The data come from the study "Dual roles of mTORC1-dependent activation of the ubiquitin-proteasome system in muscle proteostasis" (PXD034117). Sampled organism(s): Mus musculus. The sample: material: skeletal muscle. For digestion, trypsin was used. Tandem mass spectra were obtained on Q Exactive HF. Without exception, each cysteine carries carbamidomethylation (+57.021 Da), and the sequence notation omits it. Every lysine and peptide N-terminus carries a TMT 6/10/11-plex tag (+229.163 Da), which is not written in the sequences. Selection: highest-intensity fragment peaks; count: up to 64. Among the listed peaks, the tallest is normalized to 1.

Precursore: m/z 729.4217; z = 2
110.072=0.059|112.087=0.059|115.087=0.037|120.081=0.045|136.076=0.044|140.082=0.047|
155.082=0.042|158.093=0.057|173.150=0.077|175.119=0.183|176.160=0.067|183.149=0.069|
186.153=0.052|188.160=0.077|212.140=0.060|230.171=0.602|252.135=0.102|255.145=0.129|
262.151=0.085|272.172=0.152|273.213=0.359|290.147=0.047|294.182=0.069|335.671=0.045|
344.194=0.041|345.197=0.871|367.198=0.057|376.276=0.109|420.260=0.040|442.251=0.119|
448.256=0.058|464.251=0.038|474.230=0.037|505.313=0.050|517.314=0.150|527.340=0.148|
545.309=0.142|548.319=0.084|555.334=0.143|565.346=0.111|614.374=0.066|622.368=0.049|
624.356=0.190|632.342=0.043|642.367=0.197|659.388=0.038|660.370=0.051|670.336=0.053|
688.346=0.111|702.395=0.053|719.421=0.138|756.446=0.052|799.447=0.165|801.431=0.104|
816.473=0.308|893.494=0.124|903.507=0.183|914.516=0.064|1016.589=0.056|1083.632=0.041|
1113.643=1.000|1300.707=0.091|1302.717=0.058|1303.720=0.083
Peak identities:
y1: 175.119
y2: 272.172
y5: 565.346
y6: 622.368
y7: 719.421
y8: 816.473
y9: 903.507
y10: 1016.589
y11: 1113.643
b1: 345.197
b2: 442.251
b3: 555.334
b4: 642.367
b7: 893.494
y1-NH3: 158.093
y2-NH3: 255.145
y5-NH3: 548.319
y7-NH3: 702.395
y8-NH3: 799.447
b4-H2O: 624.356
a3: 527.340
a4: 614.374
internal PG: 155.082
internal PPG: 252.135
internal PPV: 294.182
internal PGPPV: 448.256
internal PPGPPV: 545.309
immonium R-NH3: 112.087
whole tag: 230.171
Sequence: DPISPPGPPVPR
Match probability: 99%
Chemical formula: C64[13C]4H109N16[15N]O18
Mass error: +3.3 ppm
Backbone bonds with an ion: 9 of 11
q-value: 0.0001
From protein: Titin (Ttn, A2ASS6)
Protein positions: 16787-16798
Neutral mass: 1456.829 Da
Order not fixed by the main ion series: P8-V10